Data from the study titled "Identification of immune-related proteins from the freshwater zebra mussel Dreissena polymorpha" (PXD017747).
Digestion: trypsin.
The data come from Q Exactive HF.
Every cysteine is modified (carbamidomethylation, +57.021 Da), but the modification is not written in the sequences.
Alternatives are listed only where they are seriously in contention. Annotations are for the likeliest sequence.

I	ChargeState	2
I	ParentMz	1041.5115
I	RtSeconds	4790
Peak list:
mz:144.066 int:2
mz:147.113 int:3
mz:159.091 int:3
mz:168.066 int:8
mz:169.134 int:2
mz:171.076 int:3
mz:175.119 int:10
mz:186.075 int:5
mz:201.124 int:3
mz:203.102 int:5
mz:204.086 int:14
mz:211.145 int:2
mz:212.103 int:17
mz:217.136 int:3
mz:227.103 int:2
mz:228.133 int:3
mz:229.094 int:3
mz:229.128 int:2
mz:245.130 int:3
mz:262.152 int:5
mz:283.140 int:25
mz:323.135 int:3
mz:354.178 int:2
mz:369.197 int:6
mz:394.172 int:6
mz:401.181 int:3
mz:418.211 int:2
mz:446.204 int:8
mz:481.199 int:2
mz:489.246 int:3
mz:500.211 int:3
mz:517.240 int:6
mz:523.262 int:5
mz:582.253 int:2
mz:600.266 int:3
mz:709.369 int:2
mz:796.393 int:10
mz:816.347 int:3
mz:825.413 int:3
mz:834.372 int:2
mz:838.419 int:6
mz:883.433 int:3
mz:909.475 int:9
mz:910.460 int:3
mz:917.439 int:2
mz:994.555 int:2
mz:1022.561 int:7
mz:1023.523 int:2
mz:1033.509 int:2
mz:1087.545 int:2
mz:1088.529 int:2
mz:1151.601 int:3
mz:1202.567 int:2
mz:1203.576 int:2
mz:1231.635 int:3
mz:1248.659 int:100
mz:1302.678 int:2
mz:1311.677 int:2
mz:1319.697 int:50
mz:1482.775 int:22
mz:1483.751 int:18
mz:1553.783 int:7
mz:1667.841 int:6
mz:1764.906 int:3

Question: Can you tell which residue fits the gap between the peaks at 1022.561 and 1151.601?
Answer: A gap of 129.040 fits glutamate (E), residue mass 129.043.

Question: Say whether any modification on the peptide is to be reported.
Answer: The answer is no.

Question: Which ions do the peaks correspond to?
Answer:
175.119 y1+ +R
262.152 y2+ +S
523.262 y4+ +FN
709.369 y6+ +SV
796.393 y7+ +S
909.475 y8+ +I
1022.561 y9+ +I
1151.601 y10+ +E
1248.659 y11+ +P
1319.697 y12+ +A
1482.775 y13+ +Y
1553.783 y14+ +A
1667.841 y15+ +N
1764.906 y16+ +P
600.266 b6+
834.372 b8+ +YA
1231.635 y11-NH3+
1302.678 y12-NH3+
825.413 y15-H2O++
171.076 b2-H2O+
582.253 b6-H2O+
816.347 b8-H2O+
201.124 int IS
212.103 int PN
227.103 int EP
283.140 int PNA
446.204 int PNAY
517.240 int PNAYA

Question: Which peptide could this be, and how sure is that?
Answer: TSEPNAYAPEIISSVFNSR, probability 99%